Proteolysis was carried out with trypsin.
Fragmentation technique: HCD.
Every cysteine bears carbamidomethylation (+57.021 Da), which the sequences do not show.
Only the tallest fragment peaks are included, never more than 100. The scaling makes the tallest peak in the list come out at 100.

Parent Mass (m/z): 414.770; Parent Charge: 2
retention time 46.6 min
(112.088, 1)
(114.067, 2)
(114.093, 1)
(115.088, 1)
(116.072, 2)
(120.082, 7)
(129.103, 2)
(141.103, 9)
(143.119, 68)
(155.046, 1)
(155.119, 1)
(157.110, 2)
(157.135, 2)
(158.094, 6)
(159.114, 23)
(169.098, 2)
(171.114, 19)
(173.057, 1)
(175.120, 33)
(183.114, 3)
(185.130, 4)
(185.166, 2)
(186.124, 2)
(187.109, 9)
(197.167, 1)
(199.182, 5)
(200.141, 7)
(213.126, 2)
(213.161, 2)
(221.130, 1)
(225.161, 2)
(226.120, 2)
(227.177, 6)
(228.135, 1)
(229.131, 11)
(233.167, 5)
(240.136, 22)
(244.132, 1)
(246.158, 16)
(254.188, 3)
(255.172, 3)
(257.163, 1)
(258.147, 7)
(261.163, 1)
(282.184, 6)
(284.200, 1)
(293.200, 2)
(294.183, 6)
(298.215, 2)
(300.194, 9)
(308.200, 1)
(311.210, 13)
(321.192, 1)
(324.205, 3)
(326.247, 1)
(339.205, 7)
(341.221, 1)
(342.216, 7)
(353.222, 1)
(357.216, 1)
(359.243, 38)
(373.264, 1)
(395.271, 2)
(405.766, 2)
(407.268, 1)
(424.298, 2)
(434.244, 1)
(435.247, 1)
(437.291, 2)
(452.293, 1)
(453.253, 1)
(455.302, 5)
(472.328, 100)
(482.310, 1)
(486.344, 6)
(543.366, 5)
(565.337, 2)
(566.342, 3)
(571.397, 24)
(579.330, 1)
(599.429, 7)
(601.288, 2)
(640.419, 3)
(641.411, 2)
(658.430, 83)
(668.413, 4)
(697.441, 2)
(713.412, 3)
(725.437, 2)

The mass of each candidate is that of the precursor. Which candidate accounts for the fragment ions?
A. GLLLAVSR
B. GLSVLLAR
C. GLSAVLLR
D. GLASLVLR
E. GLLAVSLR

Which one? B, GLSVLLAR. Matches (b and y ions) = 4 for A, 9 for B, 5 for C, 3 for D and 4 for E.

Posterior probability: 99%
Annotated peaks: 112.09 [Imm-R-NH3]; 143.12 [a2+]; 157.11 [y1-H2O+]; 157.14 [int(LA-CO)]; 158.09 [y1-NH3+]; 159.11 [int(SV-CO)]; 169.10 [int(SV-H2O)]; 171.11 [b2+]; 175.12 [y1+]; 185.13 [int(LA)]; 185.17 [int(VL-CO)]; 187.11 [int(SV)]; 199.18 [int(LL-CO)]; 213.16 [int(VL)]; 227.18 [int(LL)]; 229.13 [y2-NH3+]; 240.14 [b3-H2O+]; 246.16 [y2+]; 258.15 [b3+]; 282.18 [int(LSV-H2O)]; 298.22 [int(LLA)]; 300.19 [int(LSV)]; 326.25 [int(VLL)]; 339.21 [b4-H2O+]; 342.22 [y3-NH3+]; 357.22 [b4+]; 359.24 [y3+]; 405.77 [prec-H2O++]; 452.29 [b5-H2O+]; 455.30 [y4-NH3+]; 472.33 [y4+]; 571.40 [y5+]; 640.42 [y6-H2O+]; 658.43 [y6+]